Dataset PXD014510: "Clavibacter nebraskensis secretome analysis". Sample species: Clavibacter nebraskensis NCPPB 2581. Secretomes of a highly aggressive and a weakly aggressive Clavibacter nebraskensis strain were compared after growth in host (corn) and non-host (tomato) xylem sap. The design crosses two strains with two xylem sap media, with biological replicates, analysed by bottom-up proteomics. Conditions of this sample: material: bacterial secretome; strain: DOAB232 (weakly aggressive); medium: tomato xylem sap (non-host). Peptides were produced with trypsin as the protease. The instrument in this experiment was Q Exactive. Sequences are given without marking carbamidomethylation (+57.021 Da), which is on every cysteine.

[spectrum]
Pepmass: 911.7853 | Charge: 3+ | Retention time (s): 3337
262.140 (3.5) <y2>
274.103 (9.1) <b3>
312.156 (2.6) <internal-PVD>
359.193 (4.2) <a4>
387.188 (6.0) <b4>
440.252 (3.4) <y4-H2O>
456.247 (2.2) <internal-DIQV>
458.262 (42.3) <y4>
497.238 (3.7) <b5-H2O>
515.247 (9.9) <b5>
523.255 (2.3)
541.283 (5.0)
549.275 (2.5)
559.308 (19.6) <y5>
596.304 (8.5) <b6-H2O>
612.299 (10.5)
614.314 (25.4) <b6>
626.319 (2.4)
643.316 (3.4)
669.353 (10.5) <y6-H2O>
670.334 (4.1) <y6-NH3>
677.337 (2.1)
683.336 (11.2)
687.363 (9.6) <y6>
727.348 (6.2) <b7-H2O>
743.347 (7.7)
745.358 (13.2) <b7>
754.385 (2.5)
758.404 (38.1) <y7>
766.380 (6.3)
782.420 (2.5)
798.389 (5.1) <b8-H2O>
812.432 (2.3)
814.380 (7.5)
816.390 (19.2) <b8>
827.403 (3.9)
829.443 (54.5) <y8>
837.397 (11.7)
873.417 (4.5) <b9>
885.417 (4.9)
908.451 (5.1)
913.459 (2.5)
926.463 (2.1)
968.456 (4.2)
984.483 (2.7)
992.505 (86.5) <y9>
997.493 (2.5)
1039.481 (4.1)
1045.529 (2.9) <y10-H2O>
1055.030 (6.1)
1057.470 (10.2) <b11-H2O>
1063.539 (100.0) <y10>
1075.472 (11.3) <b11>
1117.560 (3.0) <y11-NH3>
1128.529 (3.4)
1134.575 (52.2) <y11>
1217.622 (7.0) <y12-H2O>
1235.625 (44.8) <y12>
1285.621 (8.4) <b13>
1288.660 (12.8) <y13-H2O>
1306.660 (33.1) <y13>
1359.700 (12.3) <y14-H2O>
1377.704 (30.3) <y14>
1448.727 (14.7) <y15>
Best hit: SADIQVMAGDSPLAAATAAYAAQTPVDK
Estimated probability: 0.99
Other contenders: none found
Mods: none; Chemical formula: C117H189N31O42S; Calculated mass: 2732.3327 Da; Mass error: +0.5 ppm; Bond coverage: 21 of 27; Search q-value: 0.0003; Organism: Clavibacter nebraskensis; Neutral mass: 2732.334 Da; Stretches of unproven order: S1-D3, D10-S11, P12-L13, P25-V26, D27-K28